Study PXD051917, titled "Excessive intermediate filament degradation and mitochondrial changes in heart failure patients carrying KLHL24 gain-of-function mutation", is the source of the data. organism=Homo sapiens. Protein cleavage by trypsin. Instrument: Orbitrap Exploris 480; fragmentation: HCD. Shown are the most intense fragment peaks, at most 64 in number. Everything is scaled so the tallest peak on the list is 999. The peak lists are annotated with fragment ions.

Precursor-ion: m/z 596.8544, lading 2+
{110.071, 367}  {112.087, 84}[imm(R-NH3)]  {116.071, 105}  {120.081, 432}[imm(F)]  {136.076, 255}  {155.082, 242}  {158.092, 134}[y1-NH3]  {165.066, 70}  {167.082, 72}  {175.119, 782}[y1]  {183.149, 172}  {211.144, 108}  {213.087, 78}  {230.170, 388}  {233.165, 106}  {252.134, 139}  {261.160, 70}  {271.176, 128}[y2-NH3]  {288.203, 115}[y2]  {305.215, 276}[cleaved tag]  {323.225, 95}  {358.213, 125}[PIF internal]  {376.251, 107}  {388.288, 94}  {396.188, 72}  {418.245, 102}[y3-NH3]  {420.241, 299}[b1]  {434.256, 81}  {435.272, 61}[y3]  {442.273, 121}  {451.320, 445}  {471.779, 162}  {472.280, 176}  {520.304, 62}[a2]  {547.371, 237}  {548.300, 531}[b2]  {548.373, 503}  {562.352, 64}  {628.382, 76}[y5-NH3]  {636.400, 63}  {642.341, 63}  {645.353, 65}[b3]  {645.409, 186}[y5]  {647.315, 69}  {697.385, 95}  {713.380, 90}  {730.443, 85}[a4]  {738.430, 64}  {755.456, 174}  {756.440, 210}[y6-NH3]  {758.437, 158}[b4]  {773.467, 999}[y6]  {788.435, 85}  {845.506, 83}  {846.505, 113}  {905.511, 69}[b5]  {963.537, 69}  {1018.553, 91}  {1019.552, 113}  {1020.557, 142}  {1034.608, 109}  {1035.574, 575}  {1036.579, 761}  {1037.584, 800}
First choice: (tmtpro)-DQPIFLR
P(correct): 99%
Mods: a TMTpro tag on the N-terminus
Molecular formula: C49[13C]7H90N12[15N]2O14
Theoretical neutral mass: 1191.6936 Da
Precursor mass error: +0.5 ppm
Explained intensity: 39%
Bonds covered: 6 of 6
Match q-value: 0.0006
Species: Homo sapiens
Measured neutral mass: 1191.694 Da
Residues the ladder does not order: none